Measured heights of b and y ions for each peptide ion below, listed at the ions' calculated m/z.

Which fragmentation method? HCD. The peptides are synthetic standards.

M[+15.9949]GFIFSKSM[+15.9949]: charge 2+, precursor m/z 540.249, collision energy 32
166.053 7100 <y1>,
205.064 5698 <b2>,
253.085 2300 <y2>,
352.133 10000 <b3>,
381.180 3000 <y3>,
438.220 300 <y7++>,
465.217 900 <b4>,
468.212 5000 <y4>,
615.281 9102 <y5>,
728.365 5098 <y6>,
875.433 800 <y7>,
914.444 400 <b8>,
932.455 700 <y8>

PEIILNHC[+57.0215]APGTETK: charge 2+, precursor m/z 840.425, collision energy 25
147.113 600 <y1>,
227.103 3401 <b2>,
248.160 3999 <y2>,
340.187 6201 <b3>,
453.271 3999 <b4>,
478.251 800 <y4>,
535.272 500 <y5>,
566.355 2300 <b5>,
632.325 10000 <y6>,
670.835 3899 <y12++>,
680.398 1600 <b6>,
703.362 2900 <y7>,
716.848 900 <b13++>,
727.377 7798 <y13++>,
767.372 1801 <b14++>,
791.898 700 <y14++>,
817.457 3301 <b7>,
863.393 3501 <y8>,
977.487 2200 <b8>,
1000.452 5098 <y9>,
1048.524 8599 <b9>,
1114.495 8501 <y10>,
1227.579 6899 <y11>,
1303.646 500 <b12>,
1340.663 3000 <y12>,
1432.689 3501 <b13>

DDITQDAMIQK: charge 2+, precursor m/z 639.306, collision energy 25
147.113 1500 <y1>,
231.061 1500 <b2>,
275.171 1400 <y2>,
344.145 2200 <b3>,
388.255 1400 <y3>,
417.213 200 <y7++>,
445.193 2400 <b4>,
467.737 1300 <y8++>,
519.296 1100 <y4>,
524.279 1300 <y9++>,
573.251 200 <b5>,
590.333 1400 <y5>,
688.278 200 <b6>,
705.360 3799 <y6>,
759.316 300 <b7>,
833.419 4900 <y7>,
890.356 700 <b8>,
934.466 10000 <y8>,
1047.550 600 <y9>